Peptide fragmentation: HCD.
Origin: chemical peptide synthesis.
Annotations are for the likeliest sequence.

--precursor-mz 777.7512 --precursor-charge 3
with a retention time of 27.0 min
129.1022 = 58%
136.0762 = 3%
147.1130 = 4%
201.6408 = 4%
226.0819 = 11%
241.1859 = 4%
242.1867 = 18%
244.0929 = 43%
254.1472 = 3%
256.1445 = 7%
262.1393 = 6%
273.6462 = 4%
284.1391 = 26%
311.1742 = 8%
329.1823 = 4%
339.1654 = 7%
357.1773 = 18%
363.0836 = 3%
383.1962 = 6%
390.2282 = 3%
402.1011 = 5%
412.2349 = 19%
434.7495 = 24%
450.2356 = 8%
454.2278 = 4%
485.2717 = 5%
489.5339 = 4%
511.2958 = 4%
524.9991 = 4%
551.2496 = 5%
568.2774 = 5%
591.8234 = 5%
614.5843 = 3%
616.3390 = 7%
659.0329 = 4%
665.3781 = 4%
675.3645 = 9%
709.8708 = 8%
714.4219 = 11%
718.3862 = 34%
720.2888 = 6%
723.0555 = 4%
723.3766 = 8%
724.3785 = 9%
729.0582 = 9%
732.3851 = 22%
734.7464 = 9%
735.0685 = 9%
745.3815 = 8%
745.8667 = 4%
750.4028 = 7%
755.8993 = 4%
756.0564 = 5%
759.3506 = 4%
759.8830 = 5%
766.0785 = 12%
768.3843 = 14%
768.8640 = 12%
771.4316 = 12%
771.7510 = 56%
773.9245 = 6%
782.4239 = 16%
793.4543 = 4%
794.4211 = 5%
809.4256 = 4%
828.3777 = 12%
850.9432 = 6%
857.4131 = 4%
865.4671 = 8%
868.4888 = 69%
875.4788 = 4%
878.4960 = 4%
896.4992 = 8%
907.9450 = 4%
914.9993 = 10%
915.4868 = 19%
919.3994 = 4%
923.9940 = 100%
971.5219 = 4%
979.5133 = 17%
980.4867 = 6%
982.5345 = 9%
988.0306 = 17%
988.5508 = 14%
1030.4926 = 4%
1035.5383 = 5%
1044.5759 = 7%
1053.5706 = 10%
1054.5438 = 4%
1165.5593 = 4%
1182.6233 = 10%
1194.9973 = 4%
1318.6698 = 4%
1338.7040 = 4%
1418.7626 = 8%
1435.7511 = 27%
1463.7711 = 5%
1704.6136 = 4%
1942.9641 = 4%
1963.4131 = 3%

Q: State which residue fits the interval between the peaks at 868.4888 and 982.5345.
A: The step is 114.0457; asparagine (N) has residue mass 114.0429 and matches it.

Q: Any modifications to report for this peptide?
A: No reportable modification.

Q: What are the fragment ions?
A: 129.1022 y_1-18; 147.1130 y_1; 226.0819 b_2-18; 242.1867 internal LK; 244.0929 b_2; 256.1445 internal PW-28; 262.1393 y_2; 284.1391 internal PW; 329.1823 a_3; 339.1654 b_3-18; 357.1773 b_3; 390.2282 y_3; 412.2349 internal KPW; 434.7495 y_8(2+); 454.2278 internal PGVEA; 485.2717 b_4; 659.0329 y_18(3+); 665.3781 internal PWKPGV; 675.3645 b_12(2+); 709.8708 y_14-17(2+); 714.4219 y_6; 718.3862 y_14(2+); 723.3766 b_13-18(2+); 732.3851 b_13(2+); 750.4028 b_6-18; 771.4316 y_7; 771.7510 prec-18(3+); 773.9245 y_15-17(2+); 782.4239 y_15(2+); 809.4256 b_15(2+); 868.4888 y_8; 875.4788 y_16(2+); 878.4960 b_7-18; 896.4992 b_7; 914.9993 y_17-18(2+); 915.4868 y_17-17(2+); 923.9940 y_17(2+); 971.5219 b_18(2+); 979.5133 y_18-17(2+); 982.5345 y_9; 988.0306 y_18(2+); 1044.5759 y_19(2+); 1053.5706 y_10; 1182.6233 y_11; 1338.7040 y_13; 1435.7511 y_14; 1463.7711 b_13

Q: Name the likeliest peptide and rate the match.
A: ENLKPWKPGVEANPGPLNKDK
Estimated probability: 0.99
Could also be: none close